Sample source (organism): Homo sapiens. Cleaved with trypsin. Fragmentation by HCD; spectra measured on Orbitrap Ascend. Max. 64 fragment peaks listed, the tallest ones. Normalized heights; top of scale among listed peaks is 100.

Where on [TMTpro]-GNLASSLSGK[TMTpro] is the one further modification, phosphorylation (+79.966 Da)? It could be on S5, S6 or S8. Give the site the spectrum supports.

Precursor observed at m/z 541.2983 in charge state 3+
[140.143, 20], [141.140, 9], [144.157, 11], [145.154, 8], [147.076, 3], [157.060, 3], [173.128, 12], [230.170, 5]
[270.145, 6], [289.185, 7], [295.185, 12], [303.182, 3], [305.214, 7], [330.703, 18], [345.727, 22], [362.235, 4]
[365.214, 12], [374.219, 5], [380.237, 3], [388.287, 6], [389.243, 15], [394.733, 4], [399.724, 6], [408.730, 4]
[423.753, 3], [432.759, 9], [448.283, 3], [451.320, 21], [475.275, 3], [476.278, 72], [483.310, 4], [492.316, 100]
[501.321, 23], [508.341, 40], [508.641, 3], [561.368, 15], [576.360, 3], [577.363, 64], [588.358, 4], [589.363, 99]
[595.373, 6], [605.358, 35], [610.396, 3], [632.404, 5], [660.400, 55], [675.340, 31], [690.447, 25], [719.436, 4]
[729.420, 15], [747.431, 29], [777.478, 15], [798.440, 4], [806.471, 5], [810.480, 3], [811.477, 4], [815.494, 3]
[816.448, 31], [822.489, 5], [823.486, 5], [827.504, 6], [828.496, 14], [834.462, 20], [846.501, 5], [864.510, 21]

Modification site S8, peptide [TMTpro]-GNLASSLS[Phospho]GK[TMTpro]. On the basis of y3 at 675.340 and b6 at 834.462, the site that fits is S8, not S6. Compatible with y3 at 675.340, b5 at 747.431 and b6 at 834.462: S8. Not compatible: S5.

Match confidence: near certain
Marked peaks: 289.19 -> y3-H3PO4^2+ | 305.21 -> tag ion | 345.73 -> y4-H3PO4^2+ | 362.24 -> b1 | 389.24 -> y5-H3PO4^2+ | 432.76 -> y6-H3PO4^2+ | 448.28 -> a2 | 451.32 -> y1 | 476.28 -> b2 | 508.34 -> y2 | 508.64 -> precursor-H3PO4^3+ | 561.37 -> a3 | 577.36 -> y3-H3PO4 | 589.36 -> b3 | 632.40 -> a4 | 660.40 -> b4 | 675.34 -> y3 | 690.45 -> y4-H3PO4 | 719.44 -> a5 | 729.42 -> b5-H2O | 747.43 -> b5 | 777.48 -> y5-H3PO4 | 806.47 -> a6 | 816.45 -> b6-H2O | 834.46 -> b6 | 864.51 -> y6-H3PO4